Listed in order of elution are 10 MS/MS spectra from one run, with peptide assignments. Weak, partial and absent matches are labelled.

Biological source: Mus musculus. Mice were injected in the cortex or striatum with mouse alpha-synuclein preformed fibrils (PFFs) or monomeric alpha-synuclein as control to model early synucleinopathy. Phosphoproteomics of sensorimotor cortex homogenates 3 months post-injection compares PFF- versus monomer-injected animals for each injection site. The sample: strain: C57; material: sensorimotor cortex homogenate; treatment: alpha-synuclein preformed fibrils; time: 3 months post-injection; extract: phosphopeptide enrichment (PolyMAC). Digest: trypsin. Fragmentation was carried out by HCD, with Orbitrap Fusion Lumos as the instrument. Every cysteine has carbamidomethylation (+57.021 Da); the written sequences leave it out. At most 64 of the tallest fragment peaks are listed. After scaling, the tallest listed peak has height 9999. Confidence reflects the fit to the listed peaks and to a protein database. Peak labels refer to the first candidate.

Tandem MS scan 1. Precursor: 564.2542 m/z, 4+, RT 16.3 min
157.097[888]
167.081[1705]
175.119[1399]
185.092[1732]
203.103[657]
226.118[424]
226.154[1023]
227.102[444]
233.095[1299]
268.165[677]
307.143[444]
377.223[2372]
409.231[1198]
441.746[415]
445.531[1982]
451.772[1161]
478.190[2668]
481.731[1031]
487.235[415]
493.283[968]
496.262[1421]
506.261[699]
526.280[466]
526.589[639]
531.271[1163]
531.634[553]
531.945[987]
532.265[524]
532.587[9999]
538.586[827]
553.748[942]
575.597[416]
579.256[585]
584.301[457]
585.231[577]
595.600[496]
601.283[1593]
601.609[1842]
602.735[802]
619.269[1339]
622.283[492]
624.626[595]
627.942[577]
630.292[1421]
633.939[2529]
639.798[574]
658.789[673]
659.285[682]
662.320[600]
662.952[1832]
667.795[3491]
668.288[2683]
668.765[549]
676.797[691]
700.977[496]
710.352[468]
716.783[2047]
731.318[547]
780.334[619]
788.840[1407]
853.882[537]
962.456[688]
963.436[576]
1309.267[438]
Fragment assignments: 175.119 y1; 268.165 b3; 409.231 y3; 481.731 y8++; 496.262 y4; 531.271 y9++; 630.292 y11-H3PO4++; 633.939 y16+++; 662.952 y17+++; 788.840 y14-H3PO4++; 962.456 y8
Proposed sequence: GPLSPKDSDS(+79.97)EVSQNHSPHR - very likely, 85% / GPLSPKDS(+79.97)DSEVSQNHSPHR - long shot, 15%
Explained intensity: 20%
Cleavages seen: 7 of 19
Protein match: Tyrosine-protein phosphatase non-receptor type 3 (Ptpn3, A2ALK8)

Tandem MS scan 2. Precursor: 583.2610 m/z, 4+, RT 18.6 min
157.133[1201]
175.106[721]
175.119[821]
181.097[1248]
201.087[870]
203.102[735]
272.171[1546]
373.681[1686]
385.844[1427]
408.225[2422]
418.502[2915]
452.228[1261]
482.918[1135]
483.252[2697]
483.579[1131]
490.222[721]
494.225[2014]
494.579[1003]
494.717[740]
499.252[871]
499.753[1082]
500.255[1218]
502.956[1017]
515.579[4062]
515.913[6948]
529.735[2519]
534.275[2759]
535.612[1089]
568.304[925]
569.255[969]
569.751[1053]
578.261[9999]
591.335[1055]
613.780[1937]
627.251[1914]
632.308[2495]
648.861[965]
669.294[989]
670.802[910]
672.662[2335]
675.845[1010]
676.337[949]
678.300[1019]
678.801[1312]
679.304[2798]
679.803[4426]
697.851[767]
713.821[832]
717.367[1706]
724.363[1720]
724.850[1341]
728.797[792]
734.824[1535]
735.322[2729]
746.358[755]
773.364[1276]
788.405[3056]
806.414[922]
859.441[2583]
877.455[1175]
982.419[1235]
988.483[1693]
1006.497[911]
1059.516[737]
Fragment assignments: 175.119 y1; 373.681 y7++; 408.225 internal PPAAA; 418.502 y12+++; 452.228 b4-H2O; 529.735 y11-H3PO4++; 578.261 y12-H3PO4++; 613.780 y13-H3PO4++; 627.251 y12++; 678.300 y14-H3PO4++; 678.801 y14-H3PO4++ iso1; 713.821 y15-H3PO4++; 717.367 b7-H2O; 735.322 b15++; 746.358 y7; 788.405 b8-H2O; 806.414 b8; 859.441 b9-H2O; 877.455 b9; 988.483 b10-H2O; 1006.497 b10; 1059.516 b11-H2O
Proposed sequence: ESPRPPAAAEAPAGS(+79.97)DGEDGGRR - very likely, 90%
Explained intensity: 41%
Cleavages seen: 7 of 22
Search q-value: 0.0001
Protein match: La-related protein 1 (Larp1, Q6ZQ58)

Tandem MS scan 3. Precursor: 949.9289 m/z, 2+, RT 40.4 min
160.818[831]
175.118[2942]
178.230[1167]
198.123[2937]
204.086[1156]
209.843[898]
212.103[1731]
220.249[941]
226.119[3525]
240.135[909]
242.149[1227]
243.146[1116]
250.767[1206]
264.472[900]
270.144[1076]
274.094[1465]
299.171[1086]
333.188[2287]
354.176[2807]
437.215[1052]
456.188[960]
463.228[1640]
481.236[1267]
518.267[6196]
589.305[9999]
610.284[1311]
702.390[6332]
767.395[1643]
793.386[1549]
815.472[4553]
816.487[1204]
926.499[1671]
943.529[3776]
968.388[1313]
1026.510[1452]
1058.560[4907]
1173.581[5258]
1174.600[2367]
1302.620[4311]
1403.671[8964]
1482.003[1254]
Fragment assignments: 175.118 y1; 242.149 internal QL; 270.144 b3-H3PO4; 333.188 y3; 518.267 y5; 589.305 y6; 702.390 y7; 815.472 y8; 926.499 y9-NH3; 943.529 y9; 1058.560 y10; 1173.581 y11; 1302.620 y12; 1403.671 y13
Proposed sequence: TS(+79.97)VQTEDDQLIAGQSAR - likely, 80% / T(+79.97)SVQTEDDQLIAGQSAR - long shot, 15%

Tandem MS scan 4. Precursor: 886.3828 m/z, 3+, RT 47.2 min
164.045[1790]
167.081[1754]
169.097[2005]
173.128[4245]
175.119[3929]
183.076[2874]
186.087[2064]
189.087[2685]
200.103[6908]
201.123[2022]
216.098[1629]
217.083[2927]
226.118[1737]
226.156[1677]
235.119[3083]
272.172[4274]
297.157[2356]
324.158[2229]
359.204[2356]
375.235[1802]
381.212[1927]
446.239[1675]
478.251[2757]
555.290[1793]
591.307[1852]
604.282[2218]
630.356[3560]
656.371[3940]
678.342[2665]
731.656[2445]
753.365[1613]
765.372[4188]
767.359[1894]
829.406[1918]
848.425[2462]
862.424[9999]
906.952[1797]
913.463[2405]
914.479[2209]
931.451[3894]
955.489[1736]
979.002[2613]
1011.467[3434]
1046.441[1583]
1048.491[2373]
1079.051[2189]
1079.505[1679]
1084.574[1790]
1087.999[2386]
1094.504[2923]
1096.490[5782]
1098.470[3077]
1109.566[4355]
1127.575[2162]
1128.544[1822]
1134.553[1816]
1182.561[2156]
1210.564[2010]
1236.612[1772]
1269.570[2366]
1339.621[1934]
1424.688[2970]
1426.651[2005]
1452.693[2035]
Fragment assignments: 175.119 y1; 183.076 b2-NH3; 200.103 b2; 297.157 b3; 324.158 internal PPE; 375.235 y3; 591.307 y5; 678.342 y6; 765.372 y7; 862.424 y8; 931.451 y9-H3PO4; 1094.504 y10-H3PO4; 1096.490 y20-H3PO4++; 1134.553 b11
Proposed sequence: AQPAPPELNSESEDYS(+79.97)PSSSETVR - near certain, 99%
Explained intensity: 31%
Cleavages seen: 9 of 23
Protein match: Serine/threonine-protein kinase DCLK1 (Dclk1, Q9JLM8)

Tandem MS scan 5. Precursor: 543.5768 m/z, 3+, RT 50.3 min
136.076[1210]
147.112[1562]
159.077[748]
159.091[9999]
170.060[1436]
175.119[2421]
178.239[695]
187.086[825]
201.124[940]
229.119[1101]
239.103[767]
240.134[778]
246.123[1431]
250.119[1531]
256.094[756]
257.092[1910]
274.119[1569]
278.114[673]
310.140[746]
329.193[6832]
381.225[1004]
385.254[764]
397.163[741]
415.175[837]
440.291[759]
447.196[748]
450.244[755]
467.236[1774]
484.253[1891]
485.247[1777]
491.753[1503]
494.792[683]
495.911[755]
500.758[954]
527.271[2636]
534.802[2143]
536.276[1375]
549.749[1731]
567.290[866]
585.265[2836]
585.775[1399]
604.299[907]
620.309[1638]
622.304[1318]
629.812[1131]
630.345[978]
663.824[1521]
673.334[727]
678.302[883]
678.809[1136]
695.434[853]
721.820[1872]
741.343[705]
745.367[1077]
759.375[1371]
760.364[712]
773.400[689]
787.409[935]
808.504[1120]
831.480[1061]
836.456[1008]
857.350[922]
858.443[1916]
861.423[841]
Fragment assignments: 159.091 Imm-W; 175.119 y1; 246.123 a2; 274.119 b2; 329.193 y3; 485.247 y5-H3PO4; 500.758 y10-H3PO4++; 536.276 y11-H3PO4++; 549.749 y10++; 585.265 y11++; 622.304 y6-H3PO4; 678.302 y12++; 678.809 b13-H3PO4++; 721.820 y13++; 759.375 y7-H3PO4; 857.350 y7
Proposed sequence: WSWAGALHHSS(+79.97)PGR - likely, 80% / WSWAGALHHS(+79.97)SPGR - long shot, 15%
Protein match: MAP7 domain-containing protein 1 (Map7d1, A2AJI0)

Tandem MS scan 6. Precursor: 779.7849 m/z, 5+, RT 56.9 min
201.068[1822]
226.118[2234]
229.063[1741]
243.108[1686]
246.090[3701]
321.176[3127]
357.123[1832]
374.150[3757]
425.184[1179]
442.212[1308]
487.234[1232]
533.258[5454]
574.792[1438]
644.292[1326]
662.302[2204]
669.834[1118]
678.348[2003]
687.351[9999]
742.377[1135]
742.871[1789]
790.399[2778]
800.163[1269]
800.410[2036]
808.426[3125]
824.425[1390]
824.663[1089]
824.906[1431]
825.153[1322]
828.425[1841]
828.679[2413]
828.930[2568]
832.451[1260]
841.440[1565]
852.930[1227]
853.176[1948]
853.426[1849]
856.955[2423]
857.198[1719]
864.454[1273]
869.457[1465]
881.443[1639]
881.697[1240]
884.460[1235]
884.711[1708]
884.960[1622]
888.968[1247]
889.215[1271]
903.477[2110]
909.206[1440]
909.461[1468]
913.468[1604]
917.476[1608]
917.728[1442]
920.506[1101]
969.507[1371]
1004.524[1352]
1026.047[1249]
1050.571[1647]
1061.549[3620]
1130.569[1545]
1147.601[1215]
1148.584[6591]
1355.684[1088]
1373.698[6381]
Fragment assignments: 226.118 internal PQ; 229.063 b2-NH3; 243.108 internal NQ; 246.090 b2; 321.176 y3; 357.123 b3-NH3; 374.150 b3; 487.234 b4; 533.258 y5; 574.792 y11++; 644.292 y6-H2O; 662.302 y6; 678.348 y13-H2O++; 687.351 y13++; 742.377 y14-H2O++; 742.871 y14-NH3++; 790.399 y7; 808.426 y22+++; 903.477 y8; 1004.524 y9; 1061.549 y10; 1130.569 y11-H2O; 1148.584 y11; 1355.684 y13-H2O; 1373.698 y13
Proposed sequence: MNQLLS(+79.97)RTPALS(+79.97)PQRPLTTQQPQSGTLKEPDSSK - toss-up, 50% / MNQLLS(+79.97)RT(+79.97)PALSPQRPLTTQQPQSGTLKEPDSSK - long shot, 25% / MNQLLS(+79.97)RTPALSPQRPLT(+79.97)TQQPQSGTLKEPDSSK - long shot, 5% / MNQLLS(+79.97)RTPALSPQRPLTT(+79.97)QQPQSGTLKEPDSSK - long shot, 5%
Protein match: Synapsin-2 (Syn2, Q64332)

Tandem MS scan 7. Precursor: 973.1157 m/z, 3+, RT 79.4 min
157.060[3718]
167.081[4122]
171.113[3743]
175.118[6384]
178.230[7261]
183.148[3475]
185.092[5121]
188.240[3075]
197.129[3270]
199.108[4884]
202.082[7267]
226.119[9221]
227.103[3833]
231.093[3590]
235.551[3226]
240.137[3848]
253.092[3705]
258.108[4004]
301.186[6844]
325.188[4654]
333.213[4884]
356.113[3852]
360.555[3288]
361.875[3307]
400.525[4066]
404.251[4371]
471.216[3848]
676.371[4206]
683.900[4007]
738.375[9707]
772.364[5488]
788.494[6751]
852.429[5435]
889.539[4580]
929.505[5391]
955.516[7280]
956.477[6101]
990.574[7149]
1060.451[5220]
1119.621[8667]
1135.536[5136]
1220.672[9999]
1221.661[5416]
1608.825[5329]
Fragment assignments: 202.082 b2; 333.213 y3; 404.251 y4; 471.216 b5-H3PO4; 738.375 b8-H3PO4; 788.494 y8; 852.429 b9-H3PO4; 889.539 y9; 990.574 y10; 1119.621 y11; 1220.672 y12; 1608.825 y16
Proposed sequence: NSSLS(+79.97)PGLNTSNGDGSETETTSAILASVK - likely, 75% / NSS(+79.97)LSPGLNTSNGDGSETETTSAILASVK - long shot, 15%
Protein match: Catenin delta-2 (Ctnnd2, O35927)

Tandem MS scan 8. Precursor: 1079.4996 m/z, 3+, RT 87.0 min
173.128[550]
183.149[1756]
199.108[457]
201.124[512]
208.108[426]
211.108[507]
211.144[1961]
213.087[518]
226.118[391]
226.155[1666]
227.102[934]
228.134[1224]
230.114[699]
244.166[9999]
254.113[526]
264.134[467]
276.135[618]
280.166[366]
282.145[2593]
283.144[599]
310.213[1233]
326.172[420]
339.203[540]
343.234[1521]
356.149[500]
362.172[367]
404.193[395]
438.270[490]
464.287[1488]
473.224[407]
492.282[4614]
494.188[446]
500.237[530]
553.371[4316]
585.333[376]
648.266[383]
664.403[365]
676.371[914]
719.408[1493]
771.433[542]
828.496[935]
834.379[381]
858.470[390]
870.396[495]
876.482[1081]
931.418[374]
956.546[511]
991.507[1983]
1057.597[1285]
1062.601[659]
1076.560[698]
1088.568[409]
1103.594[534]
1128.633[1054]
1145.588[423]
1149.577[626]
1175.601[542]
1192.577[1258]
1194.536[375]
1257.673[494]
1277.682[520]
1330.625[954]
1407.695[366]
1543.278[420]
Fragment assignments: 211.108 b2-NH3; 226.155 y2-H2O; 228.134 b2; 244.166 y2; 264.134 internal PPS-H2O; 282.145 internal PPS; 310.213 internal PIV; 339.203 internal QPI; 343.234 y3; 404.193 internal QFQ; 438.270 internal QPIV; 492.282 internal PPSPL; 500.237 internal PSSID; 553.371 y5; 664.403 y6-NH3; 719.408 b7; 828.496 y7; 956.546 y8; 1057.597 y9; 1103.594 b11; 1128.633 y10; 1257.673 y11
Proposed sequence: VQPPSPLPSSIDSNS(+79.97)S(+79.97)PEEATQFQPIVPK - long shot, 35% / VQPPSPLPSSIDS(+79.97)NSS(+79.97)PEEATQFQPIVPK - long shot, 20% / VQPPSPLPS(+79.97)SIDSNSS(+79.97)PEEATQFQPIVPK - long shot, 10% / VQPPSPLPSS(+79.97)IDSNSS(+79.97)PEEATQFQPIVPK - long shot, 10%

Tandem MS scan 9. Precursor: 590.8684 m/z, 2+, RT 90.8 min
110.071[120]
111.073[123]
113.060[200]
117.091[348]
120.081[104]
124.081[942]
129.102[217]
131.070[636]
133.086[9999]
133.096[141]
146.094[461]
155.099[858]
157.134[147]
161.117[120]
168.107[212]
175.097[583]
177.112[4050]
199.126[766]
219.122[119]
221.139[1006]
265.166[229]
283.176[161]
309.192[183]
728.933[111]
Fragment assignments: 129.102 y1-H2O
Proposed sequence: KKRPKPGGAGGK - toss-up, 60%

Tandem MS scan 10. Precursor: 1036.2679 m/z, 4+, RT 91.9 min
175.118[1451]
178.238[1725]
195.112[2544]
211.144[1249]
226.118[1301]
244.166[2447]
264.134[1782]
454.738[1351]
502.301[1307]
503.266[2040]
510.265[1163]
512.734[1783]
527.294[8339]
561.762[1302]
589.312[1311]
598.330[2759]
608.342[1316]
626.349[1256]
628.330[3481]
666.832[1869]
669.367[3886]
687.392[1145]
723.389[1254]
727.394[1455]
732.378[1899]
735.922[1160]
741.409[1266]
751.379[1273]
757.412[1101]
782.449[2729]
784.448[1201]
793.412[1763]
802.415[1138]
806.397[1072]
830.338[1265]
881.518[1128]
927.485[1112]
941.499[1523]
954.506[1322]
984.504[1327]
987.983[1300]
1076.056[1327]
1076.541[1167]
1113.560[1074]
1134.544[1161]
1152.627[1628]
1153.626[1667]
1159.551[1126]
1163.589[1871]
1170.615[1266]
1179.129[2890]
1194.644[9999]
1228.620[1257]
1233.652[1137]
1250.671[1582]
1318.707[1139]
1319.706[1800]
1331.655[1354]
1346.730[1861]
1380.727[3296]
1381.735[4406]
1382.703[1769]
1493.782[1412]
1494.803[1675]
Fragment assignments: 175.118 y1; 502.301 internal PPPPL; 510.265 y5-NH3; 512.734 b9++; 527.294 y5; 589.312 y12-NH3++; 598.330 y6; 669.367 y7; 732.378 b7-H3PO4; 751.379 b14++; 782.449 y8; 881.518 y9; 1194.644 y12; 1331.655 b12; 1380.727 y13; 1381.735 y13 iso1
Proposed sequence: SS(+79.97)PPRPQPPPPLLGTVSS(+79.97)PSSSPTHLWPSEVIAAPPSAR - long shot, 25% / SS(+79.97)PPRPQPPPPLLGTVSSPSSS(+79.97)PTHLWPSEVIAAPPSAR - long shot, 20% / SS(+79.97)PPRPQPPPPLLGTVS(+79.97)SPSSSPTHLWPSEVIAAPPSAR - long shot, 5% / S(+79.97)SPPRPQPPPPLLGTVSS(+79.97)PSSSPTHLWPSEVIAAPPSAR - long shot, 5%